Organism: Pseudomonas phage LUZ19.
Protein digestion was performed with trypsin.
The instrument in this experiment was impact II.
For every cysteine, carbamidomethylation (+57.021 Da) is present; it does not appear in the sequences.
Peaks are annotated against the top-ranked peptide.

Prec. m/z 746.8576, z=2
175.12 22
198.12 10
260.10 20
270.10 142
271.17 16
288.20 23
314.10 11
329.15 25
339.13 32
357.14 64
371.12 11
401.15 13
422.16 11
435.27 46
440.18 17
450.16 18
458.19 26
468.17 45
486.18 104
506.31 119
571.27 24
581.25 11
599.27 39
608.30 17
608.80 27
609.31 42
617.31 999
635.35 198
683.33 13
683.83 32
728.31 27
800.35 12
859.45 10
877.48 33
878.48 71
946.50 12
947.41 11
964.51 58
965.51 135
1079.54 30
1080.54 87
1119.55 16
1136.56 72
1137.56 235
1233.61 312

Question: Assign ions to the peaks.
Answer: 288.20 is y2 +IR, 435.27 is y3 +F, 506.31 is y4 +A, 635.35 is y5 +E, 877.48 is y7 +EI, 964.51 is y8 +S, 1079.54 is y9 +D, 1136.56 is y10 +G, 1233.61 is y11 +P, 617.31 is y11^2, 946.50 is y8-H2O, 608.30 is y11-H2O^2, 357.14 is internal PGDS, 401.15 is internal MPGD, 486.18 is internal PGDSE, 599.27 is internal PGDSEI

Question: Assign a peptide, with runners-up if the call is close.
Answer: AGMPGDSEIEAFIR
Certainty: firm